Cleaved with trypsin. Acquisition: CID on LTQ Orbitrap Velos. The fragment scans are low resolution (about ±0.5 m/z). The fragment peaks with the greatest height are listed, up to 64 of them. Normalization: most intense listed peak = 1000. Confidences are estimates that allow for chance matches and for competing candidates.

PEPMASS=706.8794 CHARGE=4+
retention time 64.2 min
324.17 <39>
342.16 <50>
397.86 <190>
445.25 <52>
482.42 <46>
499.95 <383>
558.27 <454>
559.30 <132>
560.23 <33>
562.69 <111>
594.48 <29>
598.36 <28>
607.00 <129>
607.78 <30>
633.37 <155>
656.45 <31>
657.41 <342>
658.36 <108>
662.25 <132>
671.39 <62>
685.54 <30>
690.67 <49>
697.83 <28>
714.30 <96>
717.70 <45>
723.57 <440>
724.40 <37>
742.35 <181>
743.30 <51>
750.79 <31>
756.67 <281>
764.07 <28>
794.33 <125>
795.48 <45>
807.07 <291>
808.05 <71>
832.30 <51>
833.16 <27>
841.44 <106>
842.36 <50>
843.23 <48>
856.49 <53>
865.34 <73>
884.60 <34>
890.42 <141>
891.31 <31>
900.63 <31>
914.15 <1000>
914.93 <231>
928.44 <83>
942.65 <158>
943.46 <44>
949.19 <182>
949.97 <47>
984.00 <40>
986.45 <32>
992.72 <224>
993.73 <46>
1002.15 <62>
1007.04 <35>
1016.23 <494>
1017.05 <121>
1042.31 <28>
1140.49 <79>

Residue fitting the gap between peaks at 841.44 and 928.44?
The spacing comes out at 87.00. That corresponds to serine (S), residue mass 87.03.

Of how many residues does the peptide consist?
21 amino acid residues.

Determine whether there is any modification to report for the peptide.
Yes, the peptide bears a TMT 6/10/11-plex tag on the N-terminus, N-ethylmaleimide on C2 and a TMT 6/10/11-plex tag on K9.

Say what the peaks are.
y7^2 397.86; y4 445.25; y9^2 499.95; y5 558.27; y5 13C 559.30; y13^3 562.69; y11^2 607.00; y15^3 633.37; y6 657.41; y6 13C 658.36; y16^3 662.25; b3 671.39; a4 714.30; b15^3 723.57; b4 742.35; b4 13C 743.30; b16^3 or y19^3 756.67; y7 or b17^3 794.33; b10^2 807.07; b5 841.44; b5 13C 842.36; b11^2 856.49; y14^2 900.63; b12^2 914.15; b6 928.44; b13^2 942.65; y15^2 949.19; y16^2 992.72; b14^2 1016.23; b8 1140.49

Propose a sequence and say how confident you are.
1. (tmt)-VC(nem)NAVSPDK(tmt)DVDGFHVINVGR (prob. 99%)

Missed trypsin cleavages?
1 altogether: after K9.

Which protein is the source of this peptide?
Bifunctional methylenetetrahydrofolate dehydrogenase/cyclohydrolase, mitochondrial (Mthfd2, P18155), residues 144 to 164.

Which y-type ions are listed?
y4, y5, y6, y7, y9, y11, y13, y14, y15 and y16.

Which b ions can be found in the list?
b3, b4, b5, b6, b8, b10, b11, b12, b13, b14 and b15.